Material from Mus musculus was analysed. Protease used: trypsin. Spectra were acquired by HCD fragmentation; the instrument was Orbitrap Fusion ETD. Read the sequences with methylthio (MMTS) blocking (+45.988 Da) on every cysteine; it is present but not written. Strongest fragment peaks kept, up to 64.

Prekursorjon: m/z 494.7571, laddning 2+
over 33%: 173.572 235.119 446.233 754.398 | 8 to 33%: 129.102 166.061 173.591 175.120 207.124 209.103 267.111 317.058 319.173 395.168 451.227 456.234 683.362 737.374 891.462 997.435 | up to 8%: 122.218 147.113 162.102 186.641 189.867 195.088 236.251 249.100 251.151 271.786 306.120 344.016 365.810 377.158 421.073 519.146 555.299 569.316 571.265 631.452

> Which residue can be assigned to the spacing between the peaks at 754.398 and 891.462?
The separation is 137.064, consistent with histidine (H) at residue mass 137.059.

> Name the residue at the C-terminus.
Arginine, symbol R.

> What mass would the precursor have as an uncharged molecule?
987.500 Da, found by subtracting 1.00728 from the m/z and multiplying the difference by 2.

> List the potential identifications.
PHAQVHGSR, 99%

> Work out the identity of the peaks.
- 175.120: y1
- 195.088: int(HG)
- 207.124: a2
- 209.103: int(HA)
- 235.119: b2
- 319.173: y3
- 446.233: y8(2+)
- 456.234: y4
- 555.299: y5
- 683.362: y6
- 737.374: y7-NH3
- 754.398: y7
- 891.462: y8

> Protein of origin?
Basement membrane-specific heparan sulfate proteoglycan core protein (Hspg2, E9PZ16), residues 2092 to 2100.

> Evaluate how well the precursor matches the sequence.
A theoretical m/z of 494.7572 puts the error at -0.2 ppm.

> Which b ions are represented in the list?
b2.

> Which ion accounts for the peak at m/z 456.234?
The ion y4 accounts for m/z 456.234: the last 4 residues (HGSR), charge 1+.